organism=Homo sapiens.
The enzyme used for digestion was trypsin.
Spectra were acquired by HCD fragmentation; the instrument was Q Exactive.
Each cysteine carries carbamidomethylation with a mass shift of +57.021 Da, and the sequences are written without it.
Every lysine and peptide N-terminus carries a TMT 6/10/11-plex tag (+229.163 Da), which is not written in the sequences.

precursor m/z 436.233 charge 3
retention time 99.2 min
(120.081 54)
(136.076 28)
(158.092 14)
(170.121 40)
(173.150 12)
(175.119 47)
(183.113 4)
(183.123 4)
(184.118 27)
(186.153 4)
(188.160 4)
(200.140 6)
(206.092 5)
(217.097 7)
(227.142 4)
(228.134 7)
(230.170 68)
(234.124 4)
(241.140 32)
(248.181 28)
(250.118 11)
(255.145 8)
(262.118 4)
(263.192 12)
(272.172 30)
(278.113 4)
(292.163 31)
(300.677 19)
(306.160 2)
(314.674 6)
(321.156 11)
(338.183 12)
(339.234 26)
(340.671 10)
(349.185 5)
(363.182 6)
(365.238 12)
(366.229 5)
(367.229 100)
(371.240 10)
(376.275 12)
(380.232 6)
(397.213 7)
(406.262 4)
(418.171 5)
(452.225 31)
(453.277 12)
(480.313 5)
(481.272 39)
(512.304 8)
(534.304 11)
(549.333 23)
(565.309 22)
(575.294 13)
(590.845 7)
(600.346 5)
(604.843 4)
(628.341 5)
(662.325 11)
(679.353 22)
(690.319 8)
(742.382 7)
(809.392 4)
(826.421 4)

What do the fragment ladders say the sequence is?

The precursor m/z of 436.233 at charge 3+ translates to a neutral mass of 1305.677 Da.

From a start of water plus a proton (19.018), the y ions read from the C-terminal end:
y1 175.119: +156.101 = R
y2 338.183: +163.064 = Y
y3 452.225: +114.042 = N
y4 565.309: +113.084 = L/I
y5 679.353: +114.044 = N
y6 826.421: +147.068 = F
From the last y ion to the whole peptide (MH+): 480.26 = perhaps H + N, after taking off the terminal +229.16 (order unknown)

The b ions, taken from the N-terminus, build up from a proton (1.007):
b1 367.229: +366.222 = H with the terminal +229.16
b2 481.272: +114.043 = N
b3 628.341: +147.069 = F
b4 742.382: +114.041 = N

The peptide comes out as HNFNINYR, calculated mass 1305.678 Da. Note that the steps do not separate L from I.

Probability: 0.99
Assigned peaks: 120.081 is imm. F | 136.076 is imm. Y | 158.092 is y1-17 | 175.119 is y1 | 184.118 is b1(2+) | 200.140 is int NI-28 | 228.134 is int NI | 230.170 is tag ion | 234.124 is int NF-28 | 241.140 is b2(2+) | 250.118 is int NY-28 | 262.118 is int NF | 278.113 is int NY | 306.160 is b3-17(2+) | 314.674 is b3(2+) | 321.156 is y2-17 | 338.183 is y2 | 339.234 is a1 | 363.182 is b4-17(2+) | 367.229 is b1 | 452.225 is y3 | 453.277 is a2 | 481.272 is b2 | 565.309 is y4 | 600.346 is a3 | 628.341 is b3 | 662.325 is y5-17 | 679.353 is y5 | 742.382 is b4 | 809.392 is y6-17 | 826.421 is y6